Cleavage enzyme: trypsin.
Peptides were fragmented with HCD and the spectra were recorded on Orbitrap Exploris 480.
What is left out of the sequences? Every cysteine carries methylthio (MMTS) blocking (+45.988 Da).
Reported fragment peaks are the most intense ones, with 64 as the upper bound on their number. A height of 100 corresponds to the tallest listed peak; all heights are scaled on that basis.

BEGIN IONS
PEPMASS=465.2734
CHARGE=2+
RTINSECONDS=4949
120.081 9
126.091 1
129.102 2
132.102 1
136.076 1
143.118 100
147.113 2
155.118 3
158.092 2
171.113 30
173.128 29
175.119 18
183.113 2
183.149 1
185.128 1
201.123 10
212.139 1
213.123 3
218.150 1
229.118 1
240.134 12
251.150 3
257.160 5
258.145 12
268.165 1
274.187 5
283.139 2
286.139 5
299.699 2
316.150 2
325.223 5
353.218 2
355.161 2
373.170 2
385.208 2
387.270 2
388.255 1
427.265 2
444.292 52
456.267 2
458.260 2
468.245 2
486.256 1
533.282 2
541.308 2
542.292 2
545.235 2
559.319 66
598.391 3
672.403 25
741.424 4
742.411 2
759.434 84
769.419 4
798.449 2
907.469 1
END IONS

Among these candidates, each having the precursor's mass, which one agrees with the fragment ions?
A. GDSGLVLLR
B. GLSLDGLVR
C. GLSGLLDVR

Choice B (GLSLDGLVR). How many b and y ions does each candidate match? 1 for A, 10 for B and 6 for C.

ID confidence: 99%
Assignments: y1 = 175.12; y2 = 274.19; y3 = 387.27; y4 = 444.29; y5 = 559.32; y6 = 672.40; y7 = 759.43; b2 = 171.11; b3 = 258.15; b5 = 486.26; y1-NH3 = 158.09; y2-NH3 = 257.16; y4-NH3 = 427.27; y5-H2O = 541.31; y5-NH3 = 542.29; y7-H2O = 741.42; y7-NH3 = 742.41; b3-H2O = 240.13; b4-H2O = 353.22; b5-H2O = 468.25; a2 = 143.12; a5 = 458.26; prec-H2O²⁺ = 456.27; internal-LS-CO = 173.13; internal-LS-H2O = 183.11; internal-LS = 201.12; internal-LD = 229.12; internal-LDG = 286.14; internal-SLD = 316.15; internal-SLDG = 373.17; internal-DGLV = 385.21